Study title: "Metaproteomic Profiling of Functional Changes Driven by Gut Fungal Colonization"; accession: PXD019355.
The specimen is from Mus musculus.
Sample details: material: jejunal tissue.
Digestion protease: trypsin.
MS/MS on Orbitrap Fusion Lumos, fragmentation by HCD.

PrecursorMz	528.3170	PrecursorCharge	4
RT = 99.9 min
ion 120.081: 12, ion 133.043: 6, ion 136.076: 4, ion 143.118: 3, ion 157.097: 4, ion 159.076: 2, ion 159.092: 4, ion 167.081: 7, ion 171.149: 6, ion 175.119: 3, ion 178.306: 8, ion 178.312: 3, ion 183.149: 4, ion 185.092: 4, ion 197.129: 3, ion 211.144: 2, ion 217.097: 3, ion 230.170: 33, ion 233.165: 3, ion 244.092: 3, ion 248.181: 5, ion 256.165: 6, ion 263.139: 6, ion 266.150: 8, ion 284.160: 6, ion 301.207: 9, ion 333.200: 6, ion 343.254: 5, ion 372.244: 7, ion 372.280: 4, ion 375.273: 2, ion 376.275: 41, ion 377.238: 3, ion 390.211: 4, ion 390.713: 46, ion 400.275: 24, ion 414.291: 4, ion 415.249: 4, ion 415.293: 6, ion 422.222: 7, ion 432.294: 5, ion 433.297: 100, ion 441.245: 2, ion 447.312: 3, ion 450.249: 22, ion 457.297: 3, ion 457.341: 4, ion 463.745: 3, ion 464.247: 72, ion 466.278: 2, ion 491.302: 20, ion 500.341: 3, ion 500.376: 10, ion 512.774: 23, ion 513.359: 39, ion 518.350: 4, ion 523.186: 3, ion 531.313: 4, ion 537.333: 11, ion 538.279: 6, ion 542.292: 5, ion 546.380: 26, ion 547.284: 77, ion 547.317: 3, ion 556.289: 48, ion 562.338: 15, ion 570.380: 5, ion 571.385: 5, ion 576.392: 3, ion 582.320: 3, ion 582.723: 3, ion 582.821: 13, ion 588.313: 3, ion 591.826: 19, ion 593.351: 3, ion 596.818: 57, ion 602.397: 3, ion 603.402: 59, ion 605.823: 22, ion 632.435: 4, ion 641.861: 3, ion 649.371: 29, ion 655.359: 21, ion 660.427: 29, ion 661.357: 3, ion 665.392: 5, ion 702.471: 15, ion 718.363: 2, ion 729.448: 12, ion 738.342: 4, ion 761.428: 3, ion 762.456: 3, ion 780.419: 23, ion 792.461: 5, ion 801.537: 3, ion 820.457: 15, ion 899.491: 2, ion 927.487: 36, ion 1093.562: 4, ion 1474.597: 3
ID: [TMT6plex]-GLHQDFPSVVVVGLGK[TMT6plex]
Certainty: secure
Not ruled out: nothing close
Chemical formula: C92[13C]8H162N22[15N]2O25 | Monoisotopic mass: 2109.2352 Da | Intensity explained: 65% | Cleavages seen: 14 of 15 | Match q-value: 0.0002 | Cleavage: one end was not made by the enzyme
Fragment ions: 120.081 imm F, 157.097 int. VG, 167.081 int. PS-H2O, 185.092 int. PS, 230.170 cleaved tag, 244.092 int. QD, 256.165 int. VVG, 266.150 int. PSV-H2O, 284.160 int. PSV, 333.200 b4++, 372.280 a2+, 376.275 y1+, 390.713 b5++, 400.275 b2+, 433.297 y2+, 464.247 b6++, 500.341 y8++, 512.774 b7++, 537.333 b3+, 546.380 y3+, 547.284 b8-H2O++, 556.289 b8++, 596.818 b9-H2O++, 603.402 y4+, 605.823 b9++, 655.359 b10++, 665.392 b4+, 702.471 y5+, 780.419 b5+, 801.537 y6+, 899.491 a6+, 927.487 b6+, 1093.562 b8-H2O+